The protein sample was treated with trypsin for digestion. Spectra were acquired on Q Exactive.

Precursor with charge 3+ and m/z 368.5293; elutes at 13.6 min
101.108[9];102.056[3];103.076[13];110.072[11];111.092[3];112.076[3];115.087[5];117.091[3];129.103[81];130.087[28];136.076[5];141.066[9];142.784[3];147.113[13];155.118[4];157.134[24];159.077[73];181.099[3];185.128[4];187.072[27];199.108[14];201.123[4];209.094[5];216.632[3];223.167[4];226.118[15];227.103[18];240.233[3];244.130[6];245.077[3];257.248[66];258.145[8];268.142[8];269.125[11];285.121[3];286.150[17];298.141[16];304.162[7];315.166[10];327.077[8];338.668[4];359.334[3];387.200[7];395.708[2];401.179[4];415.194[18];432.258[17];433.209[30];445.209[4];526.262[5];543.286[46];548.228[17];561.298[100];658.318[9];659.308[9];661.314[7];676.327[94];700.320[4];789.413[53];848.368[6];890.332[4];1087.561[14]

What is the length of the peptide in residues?
It contains 9 residues.

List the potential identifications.
KDALDEREK
Confidence in the match: 99%

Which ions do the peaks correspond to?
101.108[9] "a(1)";102.056[3] "immonium E";103.076[13] "unassigned";110.072[11] "unassigned";111.092[3] "unassigned";112.076[3] "unassigned";115.087[5] "unassigned";117.091[3] "unassigned";129.103[81] "y(1)-18";130.087[28] "y(1)-17";136.076[5] "unassigned";141.066[9] "unassigned";142.784[3] "unassigned";147.113[13] "y(1)";155.118[4] "unassigned";157.134[24] "internal AL-28";159.077[73] "internal DA-28";181.099[3] "unassigned";185.128[4] "internal AL";187.072[27] "internal DA";199.108[14] "unassigned";201.123[4] "unassigned";209.094[5] "unassigned";216.632[3] "y(3)^2+";223.167[4] "unassigned";226.118[15] "b(2)-18";227.103[18] "b(2)-17";240.233[3] "unassigned";244.130[6] "b(2)";245.077[3] "internal DE";257.248[66] "unassigned";258.145[8] "y(2)-18";268.142[8] "internal ER-18";269.125[11] "unassigned";285.121[3] "unassigned";286.150[17] "internal ER";298.141[16] "b(3)-17";304.162[7] "unassigned";315.166[10] "b(3)";327.077[8] "unassigned";338.668[4] "y(5)^2+";359.334[3] "unassigned";387.200[7] "unassigned";395.708[2] "unassigned";401.179[4] "internal DER";415.194[18] "internal ERE";432.258[17] "y(3)";433.209[30] "unassigned";445.209[4] "unassigned";526.262[5] "unassigned";543.286[46] "b(5)";548.228[17] "unassigned";561.298[100] "y(4)";658.318[9] "y(5)-18";659.308[9] "y(5)-17";661.314[7] "unassigned";676.327[94] "y(5)";700.320[4] "unassigned";789.413[53] "y(6)";848.368[6] "unassigned";890.332[4] "unassigned";1087.561[14] "unassigned"

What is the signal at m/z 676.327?
It is y(5) at m/z 676.327: the last 5 residues (DEREK), charge 1+.

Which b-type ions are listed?
b2, b3 and b5.